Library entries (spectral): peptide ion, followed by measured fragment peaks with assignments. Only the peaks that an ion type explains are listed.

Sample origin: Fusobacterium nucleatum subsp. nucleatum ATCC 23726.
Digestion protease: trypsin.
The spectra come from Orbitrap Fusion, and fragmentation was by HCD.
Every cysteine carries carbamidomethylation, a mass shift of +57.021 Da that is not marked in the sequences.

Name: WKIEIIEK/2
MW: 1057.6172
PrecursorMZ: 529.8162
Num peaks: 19
102.055 14 E immonium
129.102 100 y1-H2O
130.086 29 y1-NH3
147.113 50 y1
159.092 93 W immonium
258.146 36 y2-H2O
276.156 37 y2
298.156 49 b2-NH3
315.182 8 b2
356.219 40 internal IEI
389.241 29 y3
428.265 10 b3
484.314 6 y4-H2O
485.262 9 internal EIIE
502.325 15 y4
613.358 7 y5-H2O
631.368 23 y5
744.452 52 y6
872.547 18 y7
Assignment confidence: very high, 99%